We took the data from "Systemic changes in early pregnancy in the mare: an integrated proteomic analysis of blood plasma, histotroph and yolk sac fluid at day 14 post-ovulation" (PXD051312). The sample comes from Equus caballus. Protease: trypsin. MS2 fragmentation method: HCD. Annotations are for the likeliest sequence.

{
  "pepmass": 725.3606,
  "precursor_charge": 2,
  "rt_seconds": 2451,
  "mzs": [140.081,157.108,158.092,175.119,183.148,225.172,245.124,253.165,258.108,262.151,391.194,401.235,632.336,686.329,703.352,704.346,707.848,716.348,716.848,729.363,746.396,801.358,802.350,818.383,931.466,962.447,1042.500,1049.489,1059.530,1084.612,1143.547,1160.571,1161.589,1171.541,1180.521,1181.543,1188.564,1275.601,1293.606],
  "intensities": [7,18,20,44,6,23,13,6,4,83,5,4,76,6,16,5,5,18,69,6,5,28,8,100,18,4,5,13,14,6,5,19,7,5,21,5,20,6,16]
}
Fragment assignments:
  175.119 y1
  262.151 y2
  391.194 y3
  632.336 y5
  962.447 y8
  1049.489 y9
  1180.521 y10
  1293.606 y11
  401.235 b3
  703.352 b6
  818.383 b7
  931.466 b8
  1059.530 b9
  1188.564 b10
  1275.601 b11
  157.108 y1-H2O
  158.092 y1-NH3
  245.124 y2-NH3
  729.363 y6-H2O
  253.165 b2-NH3
  686.329 b6-NH3
  801.358 b7-NH3
  1042.500 b9-NH3
  1171.541 b10-NH3
  1160.571 a10
  716.348 p-H2O^2
  716.848 p-NH3^2
  258.108 internal QE
Best hit: RLMSTNDLQESR
Chance of being right: 0.99
Formula: C57H100N20O22S; Theoretical neutral mass: 1448.7042 Da; Error: +1.7 ppm; Matched intensity: 89%; Bonds covered: 10 of 11; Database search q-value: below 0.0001; From protein: Legumain (LGMN, F6QSX9); Residues: 329-340; Organism: Equus caballus; Measured neutral mass: 1448.707 Da; Order taken from the database: T5-N6